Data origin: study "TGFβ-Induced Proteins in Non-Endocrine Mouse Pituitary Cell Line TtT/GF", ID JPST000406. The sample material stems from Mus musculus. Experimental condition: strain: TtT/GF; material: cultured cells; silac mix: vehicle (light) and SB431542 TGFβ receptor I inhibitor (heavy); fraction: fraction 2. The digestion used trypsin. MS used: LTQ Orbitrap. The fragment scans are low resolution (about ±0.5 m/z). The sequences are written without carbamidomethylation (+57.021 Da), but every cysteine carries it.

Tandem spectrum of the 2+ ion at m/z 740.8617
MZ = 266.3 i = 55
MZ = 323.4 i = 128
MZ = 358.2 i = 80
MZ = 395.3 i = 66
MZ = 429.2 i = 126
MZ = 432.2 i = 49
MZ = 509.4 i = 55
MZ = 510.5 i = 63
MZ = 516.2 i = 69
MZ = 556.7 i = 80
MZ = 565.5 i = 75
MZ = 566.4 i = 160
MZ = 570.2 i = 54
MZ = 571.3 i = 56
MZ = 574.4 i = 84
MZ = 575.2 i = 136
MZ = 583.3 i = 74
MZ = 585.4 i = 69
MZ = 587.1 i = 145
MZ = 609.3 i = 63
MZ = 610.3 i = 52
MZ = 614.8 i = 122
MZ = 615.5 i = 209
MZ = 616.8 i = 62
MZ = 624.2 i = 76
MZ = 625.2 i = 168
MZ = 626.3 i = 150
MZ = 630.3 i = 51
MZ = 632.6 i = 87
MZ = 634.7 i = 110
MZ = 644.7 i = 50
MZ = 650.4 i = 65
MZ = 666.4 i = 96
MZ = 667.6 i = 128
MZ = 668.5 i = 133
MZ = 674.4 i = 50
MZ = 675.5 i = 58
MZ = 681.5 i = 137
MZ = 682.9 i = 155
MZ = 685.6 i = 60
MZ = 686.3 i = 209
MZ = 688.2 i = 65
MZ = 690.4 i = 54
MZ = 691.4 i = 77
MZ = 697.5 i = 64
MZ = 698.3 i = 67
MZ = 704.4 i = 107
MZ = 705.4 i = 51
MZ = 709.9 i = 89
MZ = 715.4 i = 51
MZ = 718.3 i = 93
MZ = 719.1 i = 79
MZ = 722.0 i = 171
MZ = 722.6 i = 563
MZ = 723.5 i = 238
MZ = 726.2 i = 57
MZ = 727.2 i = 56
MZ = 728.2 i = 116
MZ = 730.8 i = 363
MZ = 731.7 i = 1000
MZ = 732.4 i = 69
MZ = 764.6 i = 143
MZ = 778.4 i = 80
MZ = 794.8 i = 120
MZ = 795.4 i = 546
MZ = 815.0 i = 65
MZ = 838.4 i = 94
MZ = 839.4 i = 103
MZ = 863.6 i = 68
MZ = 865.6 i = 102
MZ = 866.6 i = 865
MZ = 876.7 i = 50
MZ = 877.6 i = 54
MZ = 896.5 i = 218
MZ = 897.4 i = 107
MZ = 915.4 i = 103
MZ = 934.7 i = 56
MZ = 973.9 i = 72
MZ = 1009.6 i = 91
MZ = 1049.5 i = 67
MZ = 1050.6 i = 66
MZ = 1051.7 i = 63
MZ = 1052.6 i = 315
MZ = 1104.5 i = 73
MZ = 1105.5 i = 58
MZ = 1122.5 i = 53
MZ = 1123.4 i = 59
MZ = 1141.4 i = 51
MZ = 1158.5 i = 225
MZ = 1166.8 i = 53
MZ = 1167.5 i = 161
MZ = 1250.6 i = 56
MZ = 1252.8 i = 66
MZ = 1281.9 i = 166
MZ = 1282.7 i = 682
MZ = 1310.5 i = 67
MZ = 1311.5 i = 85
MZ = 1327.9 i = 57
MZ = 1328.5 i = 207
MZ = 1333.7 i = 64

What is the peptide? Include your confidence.
VVDDWANDGWGLK(+6.02)
Conf.: high, 99%

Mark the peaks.
y2 at 266.3; y3 at 323.4; b4 at 429.2; y4 at 509.4; y5 at 566.4; b5 at 615.5; y6 at 681.5; b6 at 686.3; y12++ at 691.4; precursor-H2O++ at 731.7; y7-NH3 at 778.4; y7 at 795.4; y8 at 866.6; b8 at 915.4; y9 at 1052.6; b10-NH3 at 1141.4; b10 at 1158.5; y10 at 1167.5; y11 at 1282.7; b12-H2O at 1310.5; b12-NH3 at 1311.5; b12 at 1328.5